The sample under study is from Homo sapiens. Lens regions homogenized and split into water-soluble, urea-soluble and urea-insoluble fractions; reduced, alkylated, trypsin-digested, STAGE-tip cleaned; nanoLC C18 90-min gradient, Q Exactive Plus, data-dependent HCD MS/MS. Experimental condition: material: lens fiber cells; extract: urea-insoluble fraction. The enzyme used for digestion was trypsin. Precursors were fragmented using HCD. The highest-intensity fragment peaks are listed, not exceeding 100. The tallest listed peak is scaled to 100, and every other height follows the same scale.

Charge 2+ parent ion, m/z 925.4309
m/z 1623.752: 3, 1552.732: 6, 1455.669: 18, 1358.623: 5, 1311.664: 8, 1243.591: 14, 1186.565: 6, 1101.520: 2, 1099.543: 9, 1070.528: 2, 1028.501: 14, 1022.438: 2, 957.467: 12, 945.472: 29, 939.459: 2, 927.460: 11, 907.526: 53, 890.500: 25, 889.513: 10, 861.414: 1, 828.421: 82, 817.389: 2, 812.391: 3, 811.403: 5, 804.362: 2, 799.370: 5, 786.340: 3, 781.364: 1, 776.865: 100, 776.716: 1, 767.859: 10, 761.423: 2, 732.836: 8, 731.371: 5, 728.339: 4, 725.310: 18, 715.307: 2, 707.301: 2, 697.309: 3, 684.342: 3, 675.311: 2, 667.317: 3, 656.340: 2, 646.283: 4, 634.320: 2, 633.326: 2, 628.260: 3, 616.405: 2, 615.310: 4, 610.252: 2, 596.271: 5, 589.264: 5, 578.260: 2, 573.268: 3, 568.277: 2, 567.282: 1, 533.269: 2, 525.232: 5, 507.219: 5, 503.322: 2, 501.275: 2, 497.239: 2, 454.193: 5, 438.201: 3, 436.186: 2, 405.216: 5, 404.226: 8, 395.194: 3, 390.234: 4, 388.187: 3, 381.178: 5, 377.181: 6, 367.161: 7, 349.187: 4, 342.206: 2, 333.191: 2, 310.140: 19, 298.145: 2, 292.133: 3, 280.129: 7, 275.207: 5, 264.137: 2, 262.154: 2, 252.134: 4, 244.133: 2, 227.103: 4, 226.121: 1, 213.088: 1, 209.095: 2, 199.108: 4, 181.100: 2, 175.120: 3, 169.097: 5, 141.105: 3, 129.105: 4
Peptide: EPAPPN[+0.9840]GSAAEPPTEAASR
Certainty: confident, 99%
Elemental formula: C77H120N22O31 | Calculated mass: 1848.8490 Da | Precursor error: -0.9 ppm | Matched intensity: 59% | Bonds covered: 17 of 18 | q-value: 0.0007 | Species: Homo sapiens | Observed mass: 1848.847 Da | Order not fixed by the main ion series: E1-P2
Peaks accounted for: {"PA internal": 169.097, "y1+": 175.120, "a2+": 199.108, "b2-H2O+": 209.095, "PN[+0.9840] internal": 213.088, "b2+": 227.103, "y2+": 262.154, "b3-H2O+": 280.129, "b3+": 298.145, "PPN[+0.9840] internal": 310.140, "y3+": 333.191, "PPN[+0.9840]G internal": 367.161, "b4-H2O+": 377.181, "APPN[+0.9840] internal": 381.178, "b4+": 395.194, "y4+": 404.226, "PPN[+0.9840]GS internal": 454.193, "PPN[+0.9840]GSA internal": 525.232, "y5+": 533.269, "PPTEAA internal": 567.282, "b6-H2O+": 589.264, "y6+": 634.320, "b7-H2O+": 646.283, "y15++": 728.339, "y7+": 731.371, "y16-H2O++": 767.859, "y16++": 776.865, "b9-H2O+": 804.362, "y8-NH3+": 811.403, "y17++": 812.391, "y8+": 828.421, "y9-H2O+": 939.459, "y9+": 957.467, "b11+": 1022.438, "y10+": 1028.501, "y11+": 1099.543, "y12+": 1186.565, "y13+": 1243.591, "y14+": 1358.623, "y15+": 1455.669, "y16+": 1552.732, "y17+": 1623.752}